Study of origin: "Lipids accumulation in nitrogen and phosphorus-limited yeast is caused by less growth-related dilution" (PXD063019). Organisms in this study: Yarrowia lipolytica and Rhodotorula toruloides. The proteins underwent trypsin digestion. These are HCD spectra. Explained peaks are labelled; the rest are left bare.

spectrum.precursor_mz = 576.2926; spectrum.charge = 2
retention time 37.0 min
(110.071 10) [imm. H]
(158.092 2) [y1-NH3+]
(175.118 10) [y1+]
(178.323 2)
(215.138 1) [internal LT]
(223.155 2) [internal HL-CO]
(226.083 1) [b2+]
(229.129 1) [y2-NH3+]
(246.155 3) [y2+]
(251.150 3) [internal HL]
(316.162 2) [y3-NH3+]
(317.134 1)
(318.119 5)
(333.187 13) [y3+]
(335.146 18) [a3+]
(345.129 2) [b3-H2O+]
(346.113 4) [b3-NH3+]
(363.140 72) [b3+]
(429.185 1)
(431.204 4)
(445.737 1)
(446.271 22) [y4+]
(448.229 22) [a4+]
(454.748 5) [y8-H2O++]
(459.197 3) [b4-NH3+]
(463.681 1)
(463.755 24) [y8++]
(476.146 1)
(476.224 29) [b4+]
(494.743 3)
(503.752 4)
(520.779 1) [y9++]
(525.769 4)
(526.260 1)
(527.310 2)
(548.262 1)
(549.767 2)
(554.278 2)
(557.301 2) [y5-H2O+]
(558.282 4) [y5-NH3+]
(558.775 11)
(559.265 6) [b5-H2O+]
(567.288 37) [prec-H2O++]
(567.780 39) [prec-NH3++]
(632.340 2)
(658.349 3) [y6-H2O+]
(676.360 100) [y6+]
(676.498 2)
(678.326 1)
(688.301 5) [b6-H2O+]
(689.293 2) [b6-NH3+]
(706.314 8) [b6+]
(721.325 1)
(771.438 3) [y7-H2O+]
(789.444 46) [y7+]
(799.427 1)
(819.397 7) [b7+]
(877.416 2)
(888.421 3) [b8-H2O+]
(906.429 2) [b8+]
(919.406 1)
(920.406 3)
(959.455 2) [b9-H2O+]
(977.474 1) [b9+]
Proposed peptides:
1. [-17.0265]-QNHLTELSAR, 99%
Molecular formula: C48H78N16O17 | Precursor mass error: -2.1 ppm | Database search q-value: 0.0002 | Observed mass: 1150.571 Da